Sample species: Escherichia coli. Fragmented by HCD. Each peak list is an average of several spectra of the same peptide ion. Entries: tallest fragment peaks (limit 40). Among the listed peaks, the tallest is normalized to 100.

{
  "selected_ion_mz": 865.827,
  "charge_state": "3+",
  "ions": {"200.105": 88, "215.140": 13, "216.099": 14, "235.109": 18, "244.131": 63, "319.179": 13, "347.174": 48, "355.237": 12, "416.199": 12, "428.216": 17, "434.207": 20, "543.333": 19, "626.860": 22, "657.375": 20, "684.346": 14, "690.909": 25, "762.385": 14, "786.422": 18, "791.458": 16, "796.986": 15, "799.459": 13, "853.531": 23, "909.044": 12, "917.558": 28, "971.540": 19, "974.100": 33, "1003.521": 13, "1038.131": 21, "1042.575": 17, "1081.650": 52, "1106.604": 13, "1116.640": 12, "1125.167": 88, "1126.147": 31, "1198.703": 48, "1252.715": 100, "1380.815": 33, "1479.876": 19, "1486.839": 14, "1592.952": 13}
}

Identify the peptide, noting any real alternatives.
(+43.01)-GVFSSQLQLLVKPIAGKENPWIK
Confidence: near certain

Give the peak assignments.
200.105,b2
216.099,int SQ
235.109,int FS
319.179,a3
347.174,b3
355.237,int LQL
416.199,b4-H2O
434.207,b4
543.333,y4
626.860,y11^2
657.375,y5
690.909,y12^2
762.385,b7
786.422,y6
796.986,y14^2
799.459,y21^3
853.531,y15^2
909.044,y16-NH3^2
917.558,y16^2
971.540,y8
974.100,y17^2
1003.521,b9
1038.131,y18^2
1042.575,y9
1081.650,y19^2
1125.167,y20^2
1198.703,y21^2
1252.715,y11
1380.815,y12
1479.876,y13
1592.952,y14